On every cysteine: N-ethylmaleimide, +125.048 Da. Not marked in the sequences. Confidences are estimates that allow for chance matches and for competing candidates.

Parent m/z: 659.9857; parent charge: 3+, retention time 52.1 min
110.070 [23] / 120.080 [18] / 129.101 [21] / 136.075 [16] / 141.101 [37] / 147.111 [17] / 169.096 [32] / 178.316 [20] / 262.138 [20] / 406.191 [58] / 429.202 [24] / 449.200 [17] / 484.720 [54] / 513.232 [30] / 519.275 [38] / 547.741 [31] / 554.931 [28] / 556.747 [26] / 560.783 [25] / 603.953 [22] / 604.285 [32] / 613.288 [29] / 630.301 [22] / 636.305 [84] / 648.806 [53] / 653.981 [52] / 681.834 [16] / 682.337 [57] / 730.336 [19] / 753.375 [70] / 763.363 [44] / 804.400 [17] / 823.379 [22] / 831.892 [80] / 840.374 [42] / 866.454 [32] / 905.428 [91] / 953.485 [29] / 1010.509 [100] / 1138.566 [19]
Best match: APFHYSHQGSLAYIGSDK, 99%
Chemical formula: C90H128N24O27; Cleavages seen: 15 of 17; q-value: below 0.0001; Residues the ladder does not order: S6-H7, G15-S16
Interpreted peaks:
m/z 110.070: Imm-H
m/z 120.080: Imm-F
m/z 129.101: y(1)-H2O+
m/z 136.075: Imm-Y
m/z 141.101: a(2)+
m/z 147.111: y(1)+
m/z 169.096: b(2)+
m/z 262.138: y(2)+
m/z 406.191: y(4)+
m/z 484.720: b(8)++
m/z 513.232: b(9)++
m/z 519.275: y(5)+
m/z 547.741: b(10)-H2O++
m/z 554.931: y(15)+++
m/z 556.747: b(10)++
m/z 560.783: y(11)-H2O++
m/z 603.953: y(16)+++
m/z 604.285: b(11)-H2O++
m/z 613.288: b(11)++
m/z 636.305: y(17)+++
m/z 648.806: b(12)++
m/z 653.981: prec-H2O+++
m/z 681.834: y(13)++
m/z 682.337: y(6)+
m/z 730.336: b(13)++
m/z 753.375: y(7)+
m/z 763.363: y(14)++
m/z 823.379: y(15)-NH3++
m/z 831.892: y(15)++
m/z 840.374: b(7)+
m/z 866.454: y(8)+
m/z 905.428: y(16)++
m/z 953.485: y(9)+
m/z 1010.509: y(10)+
m/z 1138.566: y(11)+

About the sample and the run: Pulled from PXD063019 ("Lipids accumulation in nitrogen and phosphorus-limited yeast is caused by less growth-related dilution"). The study's record names Yarrowia lipolytica and Rhodotorula toruloides. Conditions of this sample: strain: IFO0880; material: cells; method: label-free data-dependent acquisition, Orbitrap Fusion Lumos. Proteins were digested with trypsin. Fragmentation by HCD.